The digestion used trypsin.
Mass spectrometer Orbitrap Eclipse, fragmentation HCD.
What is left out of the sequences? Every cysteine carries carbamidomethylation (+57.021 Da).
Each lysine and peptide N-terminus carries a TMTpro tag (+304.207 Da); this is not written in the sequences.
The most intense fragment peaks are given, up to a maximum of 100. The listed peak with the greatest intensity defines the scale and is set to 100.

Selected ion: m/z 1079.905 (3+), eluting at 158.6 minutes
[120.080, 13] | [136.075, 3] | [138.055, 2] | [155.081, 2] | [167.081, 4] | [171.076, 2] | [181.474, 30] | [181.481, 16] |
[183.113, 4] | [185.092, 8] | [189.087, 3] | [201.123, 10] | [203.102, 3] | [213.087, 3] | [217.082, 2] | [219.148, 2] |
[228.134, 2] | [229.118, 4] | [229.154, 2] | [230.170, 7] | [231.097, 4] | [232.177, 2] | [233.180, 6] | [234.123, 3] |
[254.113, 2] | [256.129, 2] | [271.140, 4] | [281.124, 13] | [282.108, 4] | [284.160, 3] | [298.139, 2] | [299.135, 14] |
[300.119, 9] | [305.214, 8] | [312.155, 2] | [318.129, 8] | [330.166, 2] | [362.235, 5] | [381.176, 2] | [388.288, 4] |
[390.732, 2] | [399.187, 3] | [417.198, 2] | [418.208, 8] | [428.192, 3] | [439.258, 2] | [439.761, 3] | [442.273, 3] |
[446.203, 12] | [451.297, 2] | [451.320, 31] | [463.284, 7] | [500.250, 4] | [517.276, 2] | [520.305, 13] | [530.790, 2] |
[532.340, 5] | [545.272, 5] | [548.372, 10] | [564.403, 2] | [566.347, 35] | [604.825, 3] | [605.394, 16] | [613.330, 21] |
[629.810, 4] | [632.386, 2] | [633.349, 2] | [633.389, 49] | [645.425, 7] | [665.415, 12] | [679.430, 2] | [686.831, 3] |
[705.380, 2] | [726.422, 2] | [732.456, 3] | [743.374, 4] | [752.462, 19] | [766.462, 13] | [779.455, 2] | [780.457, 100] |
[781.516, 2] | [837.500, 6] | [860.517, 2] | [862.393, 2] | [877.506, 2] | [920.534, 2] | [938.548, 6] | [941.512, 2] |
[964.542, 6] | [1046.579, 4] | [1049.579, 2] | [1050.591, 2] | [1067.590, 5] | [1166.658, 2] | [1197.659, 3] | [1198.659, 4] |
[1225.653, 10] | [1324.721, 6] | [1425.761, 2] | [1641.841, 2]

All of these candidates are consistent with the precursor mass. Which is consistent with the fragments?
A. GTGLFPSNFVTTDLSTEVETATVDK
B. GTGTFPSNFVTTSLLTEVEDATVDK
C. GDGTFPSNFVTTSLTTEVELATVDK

A fits best.

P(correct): 99%
Assignments:
120.08	immonium F
167.08	int. PS-H2O
171.08	int. ST-H2O
183.11	int. VT-H2O
185.09	int. PS
189.09	int. ST
201.12	int. VT
203.10	int. TT
213.09	int. TE-H2O
217.08	int. TD
229.12	int. DL
231.10	int. TE
281.12	int. PSN-H2O
299.14	int. PSN
300.12	int. TTD-H2O
305.21	tag ion
312.16	int. TDL-H2O
318.13	int. TTD
330.17	int. TDL
362.24	b1
417.20	int. VTTD
446.20	int. FPSN
451.32	y1
463.28	b2
520.31	b3
545.27	int. PSNFV
566.35	y2
605.39	a4
633.39	b4
665.42	y3
752.46	a5
766.46	y4
780.46	b5
837.50	y5
877.51	b6
920.53	y6-H2O
938.55	y6
964.54	b7
1049.58	y7-H2O
1050.59	y7-H2O 13C
1067.59	y7
1166.66	y8
1197.66	a9
1198.66	a9 13C
1225.65	b9
1324.72	b10
1425.76	b11
1641.84	b13